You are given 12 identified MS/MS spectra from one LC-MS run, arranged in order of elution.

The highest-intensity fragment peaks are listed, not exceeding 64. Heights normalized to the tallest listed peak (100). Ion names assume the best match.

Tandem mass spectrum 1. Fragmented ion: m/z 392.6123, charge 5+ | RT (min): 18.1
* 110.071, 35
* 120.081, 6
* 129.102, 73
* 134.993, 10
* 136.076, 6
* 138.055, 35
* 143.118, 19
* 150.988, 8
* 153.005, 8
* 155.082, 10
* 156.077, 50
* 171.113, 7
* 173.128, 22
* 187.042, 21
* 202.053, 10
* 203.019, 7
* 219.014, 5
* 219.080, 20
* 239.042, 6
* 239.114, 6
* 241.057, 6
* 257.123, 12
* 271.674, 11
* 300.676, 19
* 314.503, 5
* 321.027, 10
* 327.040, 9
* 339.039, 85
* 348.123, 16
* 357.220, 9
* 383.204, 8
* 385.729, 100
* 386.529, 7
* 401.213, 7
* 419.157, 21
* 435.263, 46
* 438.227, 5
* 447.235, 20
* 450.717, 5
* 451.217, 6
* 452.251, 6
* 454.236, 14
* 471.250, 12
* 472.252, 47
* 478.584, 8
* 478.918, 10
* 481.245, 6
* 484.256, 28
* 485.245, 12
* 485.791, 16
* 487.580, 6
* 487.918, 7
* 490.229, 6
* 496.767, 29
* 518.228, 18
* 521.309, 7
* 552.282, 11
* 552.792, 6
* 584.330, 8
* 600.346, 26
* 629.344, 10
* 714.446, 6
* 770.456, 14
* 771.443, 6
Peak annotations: 110.071 is imm H; 143.118 is internal AV-CO; 155.082 is b2-CH4SO; 156.077 is y1; 171.113 is internal AV; 219.080 is b2; 239.114 is y2-H2O; 257.123 is y2; 300.676 is y5(2+); 348.123 is b3; 357.220 is y6(2+); 385.729 is y7(2+); 401.213 is internal KQGS; 419.157 is b4; 435.263 is y8(2+); 450.717 is b9-H2O(2+); 454.236 is y4-H2O; 472.252 is y4; 485.791 is y9(2+); 490.229 is a5; 518.228 is b5; 521.309 is y10(2+); 584.330 is y12-H2O(2+); 600.346 is y5; 770.456 is y7
Assignment: AM(ox)EAVKQGSATVGLKSKTH (0.99)

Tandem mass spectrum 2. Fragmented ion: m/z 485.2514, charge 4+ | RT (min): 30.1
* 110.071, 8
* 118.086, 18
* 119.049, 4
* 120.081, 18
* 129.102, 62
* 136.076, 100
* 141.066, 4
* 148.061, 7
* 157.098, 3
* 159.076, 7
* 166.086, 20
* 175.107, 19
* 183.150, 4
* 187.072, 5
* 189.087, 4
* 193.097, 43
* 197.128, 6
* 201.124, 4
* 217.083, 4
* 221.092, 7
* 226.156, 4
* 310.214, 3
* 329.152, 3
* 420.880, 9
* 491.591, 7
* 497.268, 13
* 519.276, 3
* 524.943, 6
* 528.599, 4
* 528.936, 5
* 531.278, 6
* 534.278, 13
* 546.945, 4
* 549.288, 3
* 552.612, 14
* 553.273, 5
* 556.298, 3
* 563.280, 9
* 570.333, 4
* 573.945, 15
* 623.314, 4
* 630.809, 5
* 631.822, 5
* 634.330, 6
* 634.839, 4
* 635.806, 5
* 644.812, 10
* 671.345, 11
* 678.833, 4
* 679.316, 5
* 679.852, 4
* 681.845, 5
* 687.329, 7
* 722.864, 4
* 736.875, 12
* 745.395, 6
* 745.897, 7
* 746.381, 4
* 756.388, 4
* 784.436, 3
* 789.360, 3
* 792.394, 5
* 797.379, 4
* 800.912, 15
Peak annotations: 110.071 is imm H; 118.086 is y1; 136.076 is imm Y; 157.098 is y2-H2O; 175.107 is y2; 491.591 is b15(3+); 534.278 is b16(3+); 623.314 is b12(2+); 671.345 is b13-NH3(2+); 736.875 is b15(2+); 756.388 is b8; 792.394 is b16-NH3(2+); 800.912 is b16(2+)
Assignment: KVGAVDADKHHSLGGQYGV (0.90)

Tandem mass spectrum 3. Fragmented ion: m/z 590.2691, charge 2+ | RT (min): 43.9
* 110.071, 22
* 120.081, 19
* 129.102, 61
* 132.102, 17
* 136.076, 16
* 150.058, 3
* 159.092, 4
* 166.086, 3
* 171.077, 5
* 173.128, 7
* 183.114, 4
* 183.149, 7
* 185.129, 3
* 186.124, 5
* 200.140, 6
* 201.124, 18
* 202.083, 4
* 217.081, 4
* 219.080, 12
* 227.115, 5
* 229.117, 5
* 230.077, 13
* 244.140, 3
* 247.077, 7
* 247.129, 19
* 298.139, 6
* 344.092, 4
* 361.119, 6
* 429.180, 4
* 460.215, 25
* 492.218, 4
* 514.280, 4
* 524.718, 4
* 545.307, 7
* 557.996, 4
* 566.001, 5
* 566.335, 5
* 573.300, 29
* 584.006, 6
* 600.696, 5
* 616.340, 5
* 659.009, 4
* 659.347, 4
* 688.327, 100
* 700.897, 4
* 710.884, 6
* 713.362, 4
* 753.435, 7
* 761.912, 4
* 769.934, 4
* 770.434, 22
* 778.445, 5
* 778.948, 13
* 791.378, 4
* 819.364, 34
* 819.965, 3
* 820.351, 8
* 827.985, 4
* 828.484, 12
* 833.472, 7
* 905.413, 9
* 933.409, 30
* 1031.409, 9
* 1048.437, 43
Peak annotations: 132.102 is y1; 202.083 is internal ND-CO; 217.081 is internal SE; 219.080 is internal DM-CO; 227.115 is b2-NH3; 229.117 is y2-H2O; 230.077 is internal ND; 244.140 is b2; 247.077 is internal DM; 247.129 is y2; 361.119 is internal DMN; 460.215 is b4; 524.718 is b9(2+); 545.307 is a5; 573.300 is b5; 688.327 is b6; 819.364 is b7; 905.413 is a8; 933.409 is b8; 1031.409 is b9-NH3; 1048.437 is b9
Assignment: SRSEIDMNDI (0.99)

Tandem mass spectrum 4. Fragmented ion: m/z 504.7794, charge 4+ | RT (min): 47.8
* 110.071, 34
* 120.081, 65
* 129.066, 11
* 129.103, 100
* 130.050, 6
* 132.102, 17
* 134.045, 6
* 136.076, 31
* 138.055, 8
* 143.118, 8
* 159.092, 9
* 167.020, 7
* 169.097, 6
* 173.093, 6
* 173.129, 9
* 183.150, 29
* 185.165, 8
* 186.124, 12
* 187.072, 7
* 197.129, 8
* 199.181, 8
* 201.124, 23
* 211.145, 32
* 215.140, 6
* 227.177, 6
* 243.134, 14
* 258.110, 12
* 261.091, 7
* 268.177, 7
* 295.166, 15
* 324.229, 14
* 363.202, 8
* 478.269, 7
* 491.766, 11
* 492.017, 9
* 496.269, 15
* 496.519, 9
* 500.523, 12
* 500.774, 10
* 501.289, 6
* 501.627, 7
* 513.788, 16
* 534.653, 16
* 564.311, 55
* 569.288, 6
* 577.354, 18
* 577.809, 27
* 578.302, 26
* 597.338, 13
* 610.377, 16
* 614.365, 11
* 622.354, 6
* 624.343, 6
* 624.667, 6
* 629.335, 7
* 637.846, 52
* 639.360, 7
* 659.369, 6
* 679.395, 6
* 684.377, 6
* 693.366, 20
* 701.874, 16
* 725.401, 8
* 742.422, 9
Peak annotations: 120.081 is imm F; 268.177 is b2-NH3; 363.202 is b6-NH3(2+); 478.269 is y7(2+); 500.523 is precursor-NH3(4+); 500.774 is precursor-NH3(4+) iso1; 513.788 is y8(2+); 564.311 is y9(2+); 597.338 is b5-NH3; 614.365 is b5; 629.335 is y10-NH3(2+); 637.846 is y10(2+); 693.366 is y11-NH3(2+); 701.874 is y11(2+); 725.401 is b6-NH3; 742.422 is b6
Assignment: KRISEQFTAMFRRKAF (0.90)

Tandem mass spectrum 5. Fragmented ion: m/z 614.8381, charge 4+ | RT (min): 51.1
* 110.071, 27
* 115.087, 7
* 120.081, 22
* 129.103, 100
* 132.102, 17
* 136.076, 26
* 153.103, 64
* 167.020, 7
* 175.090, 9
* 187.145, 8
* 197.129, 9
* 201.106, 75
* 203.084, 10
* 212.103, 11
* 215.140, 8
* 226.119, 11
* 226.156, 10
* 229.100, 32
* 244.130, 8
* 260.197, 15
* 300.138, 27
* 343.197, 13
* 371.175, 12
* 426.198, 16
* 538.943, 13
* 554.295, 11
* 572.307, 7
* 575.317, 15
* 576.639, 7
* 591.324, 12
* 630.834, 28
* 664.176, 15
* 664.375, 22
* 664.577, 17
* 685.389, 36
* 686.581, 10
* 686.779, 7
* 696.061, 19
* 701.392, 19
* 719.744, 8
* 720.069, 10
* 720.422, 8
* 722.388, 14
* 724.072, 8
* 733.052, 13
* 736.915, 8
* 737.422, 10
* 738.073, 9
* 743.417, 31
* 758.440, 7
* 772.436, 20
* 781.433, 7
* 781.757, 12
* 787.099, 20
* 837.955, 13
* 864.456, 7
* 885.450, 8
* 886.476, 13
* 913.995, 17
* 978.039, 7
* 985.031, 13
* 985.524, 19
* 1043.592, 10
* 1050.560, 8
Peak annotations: 110.071 is imm H; 120.081 is imm F; 132.102 is y1; 136.076 is imm Y; 175.090 is internal MA-CO; 201.106 is a2; 203.084 is internal MA; 212.103 is internal PN; 226.156 is internal PK; 229.100 is b2; 244.130 is internal DK; 260.197 is y2; 300.138 is b3; 343.197 is y6(2+); 371.175 is b4; 426.198 is internal PNVD; 554.295 is internal PNVDK; 591.324 is b15(3+); 664.375 is y11(2+); 685.389 is y6; 696.061 is y17(3+); 719.744 is y18(3+); 733.052 is b19(3+); 743.417 is y19(3+); 787.099 is y20(3+); 886.476 is b15(2+); 1043.592 is y17(2+)
Assignment: PMAAPKVRFMTKIYHPNVDKL (0.90)

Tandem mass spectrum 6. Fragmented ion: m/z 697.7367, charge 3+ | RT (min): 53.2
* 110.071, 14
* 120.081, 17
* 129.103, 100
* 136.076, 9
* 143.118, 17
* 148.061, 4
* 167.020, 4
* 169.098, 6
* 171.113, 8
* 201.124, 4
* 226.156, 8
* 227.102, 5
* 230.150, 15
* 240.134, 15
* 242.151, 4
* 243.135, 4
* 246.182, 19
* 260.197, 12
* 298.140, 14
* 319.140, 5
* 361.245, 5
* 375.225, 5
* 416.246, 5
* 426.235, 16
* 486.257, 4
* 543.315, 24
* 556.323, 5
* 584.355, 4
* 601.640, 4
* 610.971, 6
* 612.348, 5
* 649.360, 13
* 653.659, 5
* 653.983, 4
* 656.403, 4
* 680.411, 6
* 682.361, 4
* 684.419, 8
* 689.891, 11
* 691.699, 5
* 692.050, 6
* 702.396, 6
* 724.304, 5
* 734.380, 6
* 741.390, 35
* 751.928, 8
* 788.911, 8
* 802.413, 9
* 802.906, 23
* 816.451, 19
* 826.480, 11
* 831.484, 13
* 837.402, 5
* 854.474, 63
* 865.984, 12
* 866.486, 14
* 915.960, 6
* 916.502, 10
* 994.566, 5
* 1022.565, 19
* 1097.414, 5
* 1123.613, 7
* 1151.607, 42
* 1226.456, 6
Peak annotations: 120.081 is imm F; 260.197 is y2; 361.245 is y3; 416.246 is b7(2+); 556.323 is b5; 684.419 is b6; 702.396 is b12(2+); 751.928 is b13(2+); 816.451 is b14(2+); 831.484 is b7; 865.984 is b15(2+); 866.486 is b15(2+) iso1; 916.502 is b16(2+)
Assignment: ARLSQKFPKAEFVEVTKL (0.90)

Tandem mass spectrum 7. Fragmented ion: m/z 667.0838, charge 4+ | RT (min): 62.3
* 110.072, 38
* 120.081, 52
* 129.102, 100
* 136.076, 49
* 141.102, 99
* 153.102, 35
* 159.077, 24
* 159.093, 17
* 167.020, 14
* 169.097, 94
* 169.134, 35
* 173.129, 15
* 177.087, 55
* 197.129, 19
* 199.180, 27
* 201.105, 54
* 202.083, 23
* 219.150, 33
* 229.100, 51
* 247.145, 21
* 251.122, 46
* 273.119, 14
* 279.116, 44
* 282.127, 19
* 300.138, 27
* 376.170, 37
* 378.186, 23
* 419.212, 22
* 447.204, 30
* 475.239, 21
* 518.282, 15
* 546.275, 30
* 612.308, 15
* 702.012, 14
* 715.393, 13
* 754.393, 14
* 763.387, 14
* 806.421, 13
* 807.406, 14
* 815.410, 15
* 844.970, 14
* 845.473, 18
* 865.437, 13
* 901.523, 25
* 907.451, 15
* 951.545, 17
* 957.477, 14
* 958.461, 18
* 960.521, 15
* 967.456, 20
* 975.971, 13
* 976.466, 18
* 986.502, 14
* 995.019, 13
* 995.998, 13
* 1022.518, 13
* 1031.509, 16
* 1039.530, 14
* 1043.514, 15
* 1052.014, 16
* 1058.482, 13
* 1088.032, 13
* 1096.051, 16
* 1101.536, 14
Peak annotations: 110.072 is imm H; 120.081 is imm F; 136.076 is imm Y; 141.102 is a2; 159.077 is y2-H2O; 169.097 is b2; 177.087 is y2; 201.105 is internal PM-CO; 202.083 is internal NS; 219.150 is internal FV-CO; 229.100 is internal PM; 247.145 is internal FV; 251.122 is internal MF-CO; 273.119 is y3-H2O; 279.116 is internal MF; 282.127 is b3-H2O; 300.138 is b3; 376.170 is internal PMF; 378.186 is internal MFV; 419.212 is a4; 447.204 is b4; 475.239 is internal PMFV; 518.282 is a5; 546.275 is b5; 715.393 is y7-NH3; 763.387 is b20(3+); 815.410 is b8-H2O; 865.437 is y23(3+); 957.477 is y17-H2O(2+); 958.461 is b17-H2O(2+); 967.456 is b17(2+); 986.502 is y18-NH3(2+); 995.019 is y18(2+); 1031.509 is b18(2+); 1052.014 is y19-NH3(2+); 1088.032 is b19(2+); 1101.536 is y20-NH3(2+)
Assignment: APMFVMGVNHEKYDNSLKIISNAS (0.90)

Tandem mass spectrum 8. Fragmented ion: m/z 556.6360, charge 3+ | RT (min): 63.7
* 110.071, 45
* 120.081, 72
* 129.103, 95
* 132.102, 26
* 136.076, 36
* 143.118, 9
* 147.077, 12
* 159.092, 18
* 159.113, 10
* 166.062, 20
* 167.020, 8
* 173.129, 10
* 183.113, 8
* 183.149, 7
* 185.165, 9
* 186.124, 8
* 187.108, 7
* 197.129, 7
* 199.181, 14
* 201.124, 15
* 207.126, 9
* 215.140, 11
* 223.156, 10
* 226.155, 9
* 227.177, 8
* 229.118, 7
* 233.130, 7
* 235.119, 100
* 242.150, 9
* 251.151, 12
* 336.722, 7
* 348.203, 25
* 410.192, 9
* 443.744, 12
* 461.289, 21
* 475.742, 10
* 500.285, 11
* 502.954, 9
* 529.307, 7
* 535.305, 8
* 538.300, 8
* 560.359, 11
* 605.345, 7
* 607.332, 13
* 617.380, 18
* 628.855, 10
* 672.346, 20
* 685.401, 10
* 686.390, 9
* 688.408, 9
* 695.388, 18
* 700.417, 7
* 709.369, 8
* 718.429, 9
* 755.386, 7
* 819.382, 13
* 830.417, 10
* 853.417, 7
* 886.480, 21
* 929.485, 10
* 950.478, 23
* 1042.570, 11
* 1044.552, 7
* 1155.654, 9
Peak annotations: 110.071 is imm H; 120.081 is imm F; 132.102 is y1; 199.181 is internal II-CO; 207.126 is a2; 215.140 is y2-CH4SO; 223.156 is internal HI-CO; 227.177 is internal II; 235.119 is b2; 251.151 is internal HI; 348.203 is b3; 443.744 is y8-CH4SO(2+); 461.289 is b4; 475.742 is y8(2+); 535.305 is precursor-CH4SO(3+); 560.359 is b5; 617.380 is b6; 672.346 is internal PGRVFD; 686.390 is b13-H2O(2+); 695.388 is b13(2+); 700.417 is b7-H2O; 718.429 is b7; 853.417 is y7; 886.480 is y8-CH4SO; 950.478 is y8; 1044.552 is y10-CH4SO
Assignment: PHIIVGTPGRVFDM(ox)L (0.99)

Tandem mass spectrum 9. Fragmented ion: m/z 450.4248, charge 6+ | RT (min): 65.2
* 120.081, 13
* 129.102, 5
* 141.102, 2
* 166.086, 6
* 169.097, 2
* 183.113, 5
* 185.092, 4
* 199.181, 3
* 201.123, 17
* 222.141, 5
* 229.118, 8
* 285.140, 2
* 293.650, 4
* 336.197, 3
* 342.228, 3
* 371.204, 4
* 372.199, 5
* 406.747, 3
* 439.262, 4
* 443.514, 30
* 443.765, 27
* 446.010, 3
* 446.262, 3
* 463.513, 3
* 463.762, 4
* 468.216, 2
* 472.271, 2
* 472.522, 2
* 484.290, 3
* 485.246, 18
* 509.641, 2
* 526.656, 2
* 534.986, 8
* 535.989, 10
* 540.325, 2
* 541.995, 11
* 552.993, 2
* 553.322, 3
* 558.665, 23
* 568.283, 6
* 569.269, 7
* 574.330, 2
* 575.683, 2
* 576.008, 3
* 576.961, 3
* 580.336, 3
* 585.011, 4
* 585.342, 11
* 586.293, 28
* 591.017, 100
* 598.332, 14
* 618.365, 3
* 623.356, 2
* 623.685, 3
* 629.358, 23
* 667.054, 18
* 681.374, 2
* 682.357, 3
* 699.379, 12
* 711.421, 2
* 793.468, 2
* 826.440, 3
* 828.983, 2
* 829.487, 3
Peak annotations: 120.081 is imm F; 141.102 is internal PA-CO; 166.086 is y1; 169.097 is internal PA; 201.123 is internal DI-CO; 229.118 is internal DI; 285.140 is b5-NH3(2+); 293.650 is b5(2+); 371.204 is internal RVD; 372.199 is b3; 484.290 is internal RVDI; 485.246 is internal NRVD; 534.986 is y13(3+); 558.665 is y14(3+); 568.283 is b5-H2O; 569.269 is b5-NH3; 586.293 is b5; 591.017 is y15(3+); 629.358 is y16(3+); 667.054 is y17(3+); 681.374 is b6-H2O; 682.357 is b6-NH3; 699.379 is b6; 793.468 is y13-NH3(2+); 828.983 is y14-NH3(2+); 829.487 is y14-NH3(2+) iso1
Assignment: TNRVDILDPALLRSGRLDRKIEF (0.90)

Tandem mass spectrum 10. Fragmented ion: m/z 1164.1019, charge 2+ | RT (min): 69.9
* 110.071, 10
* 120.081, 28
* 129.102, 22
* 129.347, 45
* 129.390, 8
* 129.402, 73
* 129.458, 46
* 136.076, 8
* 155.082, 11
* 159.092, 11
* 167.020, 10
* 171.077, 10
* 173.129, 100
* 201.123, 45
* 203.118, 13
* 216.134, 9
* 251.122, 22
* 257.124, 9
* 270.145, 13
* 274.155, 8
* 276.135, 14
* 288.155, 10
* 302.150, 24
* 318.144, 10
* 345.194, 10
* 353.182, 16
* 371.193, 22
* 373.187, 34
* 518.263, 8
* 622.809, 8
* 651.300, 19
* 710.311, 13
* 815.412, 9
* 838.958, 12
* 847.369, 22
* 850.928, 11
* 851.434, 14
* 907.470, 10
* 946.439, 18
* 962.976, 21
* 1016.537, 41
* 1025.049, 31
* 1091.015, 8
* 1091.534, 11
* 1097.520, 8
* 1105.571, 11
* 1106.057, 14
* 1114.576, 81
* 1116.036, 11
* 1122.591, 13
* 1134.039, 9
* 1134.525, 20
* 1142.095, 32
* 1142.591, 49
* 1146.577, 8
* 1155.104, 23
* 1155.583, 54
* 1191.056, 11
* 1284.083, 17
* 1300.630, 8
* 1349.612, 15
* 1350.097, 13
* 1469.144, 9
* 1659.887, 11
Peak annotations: 120.081 is imm F; 136.076 is imm Y; 201.123 is y2-H2O; 251.122 is a2; 276.135 is internal GFA; 302.150 is internal PGF; 373.187 is internal PGFA; 622.809 is b12-H2O(2+); 651.300 is b6; 838.958 is y15(2+); 962.976 is b17(2+); 1016.537 is y19-NH3(2+); 1025.049 is y19(2+); 1105.571 is b20(2+); 1122.591 is y10; 1155.104 is precursor-H2O(2+); 1155.583 is precursor-NH3(2+); 1659.887 is y15-NH3
Assignment: FMPGFAPLTSRGSQQYRALTV (0.90)

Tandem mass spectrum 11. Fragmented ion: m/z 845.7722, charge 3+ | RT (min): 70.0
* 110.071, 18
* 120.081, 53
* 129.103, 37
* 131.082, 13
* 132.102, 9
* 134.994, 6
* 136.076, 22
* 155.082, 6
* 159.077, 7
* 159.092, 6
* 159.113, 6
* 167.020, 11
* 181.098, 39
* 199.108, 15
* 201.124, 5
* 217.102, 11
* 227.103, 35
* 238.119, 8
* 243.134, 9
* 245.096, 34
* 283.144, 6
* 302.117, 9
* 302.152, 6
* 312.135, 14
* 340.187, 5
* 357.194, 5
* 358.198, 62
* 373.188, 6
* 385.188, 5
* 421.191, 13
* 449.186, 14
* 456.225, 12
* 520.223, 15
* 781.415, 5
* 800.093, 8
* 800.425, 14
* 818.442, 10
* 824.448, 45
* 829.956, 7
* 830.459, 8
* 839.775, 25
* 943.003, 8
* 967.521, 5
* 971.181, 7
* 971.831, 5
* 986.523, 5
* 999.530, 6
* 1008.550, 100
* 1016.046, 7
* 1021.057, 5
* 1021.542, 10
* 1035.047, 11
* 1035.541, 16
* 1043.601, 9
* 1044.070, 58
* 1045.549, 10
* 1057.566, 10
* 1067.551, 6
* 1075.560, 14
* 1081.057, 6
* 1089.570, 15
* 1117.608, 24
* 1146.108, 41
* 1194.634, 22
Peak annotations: 120.081 is imm F; 132.102 is y1; 136.076 is imm Y; 155.082 is internal PG; 181.098 is b2-CH4SO; 199.108 is internal PE-CO; 201.124 is internal TV; 217.102 is a2; 227.103 is internal PE; 238.119 is b3-CH4SO; 243.134 is y2-H2O; 245.096 is b2; 302.117 is b3; 302.152 is internal PGF; 340.187 is y3-H2O; 358.198 is y3; 373.188 is internal PGFA; 385.188 is b4-CH4SO; 421.191 is a4; 449.186 is b4; 456.225 is b5-CH4SO; 520.223 is b5; 839.775 is precursor-H2O(3+); 1008.550 is y18(2+); 1044.070 is y19(2+); 1081.057 is b20-NH3(2+); 1089.570 is b20(2+); 1117.608 is y20(2+); 1146.108 is y21(2+); 1194.634 is y22(2+)
Assignment: M(ox)PGFAPLTSRGSQQYRALTVPEL (0.90)

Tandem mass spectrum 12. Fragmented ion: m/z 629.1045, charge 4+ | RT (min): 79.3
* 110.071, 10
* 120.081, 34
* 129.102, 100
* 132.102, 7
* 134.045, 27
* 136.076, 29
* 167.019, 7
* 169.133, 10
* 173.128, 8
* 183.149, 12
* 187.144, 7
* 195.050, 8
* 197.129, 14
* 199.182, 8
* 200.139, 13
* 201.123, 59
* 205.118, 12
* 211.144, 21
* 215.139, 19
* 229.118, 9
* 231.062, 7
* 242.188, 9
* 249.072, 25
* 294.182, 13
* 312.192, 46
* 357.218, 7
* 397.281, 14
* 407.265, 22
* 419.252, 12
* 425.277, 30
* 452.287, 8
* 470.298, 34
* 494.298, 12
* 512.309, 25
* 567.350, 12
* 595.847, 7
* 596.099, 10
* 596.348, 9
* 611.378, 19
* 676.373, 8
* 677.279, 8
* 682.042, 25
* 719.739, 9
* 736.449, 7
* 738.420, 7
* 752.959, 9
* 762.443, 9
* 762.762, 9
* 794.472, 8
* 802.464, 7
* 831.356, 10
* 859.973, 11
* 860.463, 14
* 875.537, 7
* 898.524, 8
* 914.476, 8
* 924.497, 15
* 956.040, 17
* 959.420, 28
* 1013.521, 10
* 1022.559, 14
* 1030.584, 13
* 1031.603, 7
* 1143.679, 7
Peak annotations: 134.045 is y1; 136.076 is imm Y; 201.123 is a2; 229.118 is b2; 231.062 is y2-H2O; 249.072 is y2; 357.218 is b3; 452.287 is b4-H2O; 470.298 is b4; 567.350 is b5; 682.042 is y18(3+); 719.739 is y19(3+); 738.420 is y13(2+); 794.472 is b14-NH3(2+); 802.464 is y14(2+); 859.973 is y15(2+); 924.497 is y16(2+); 1022.559 is y18(2+)
Assignment: DLKLPVEDKIRIIAQKIYGADD (0.90)

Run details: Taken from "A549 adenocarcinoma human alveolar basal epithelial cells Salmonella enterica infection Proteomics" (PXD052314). The study's record names Escherichia coli and Homo sapiens. Experimental condition: strain: A549; material: cells. No protease was used to prepare these peptides. Spectra were recorded on Orbitrap Exploris 480 using HCD fragmentation.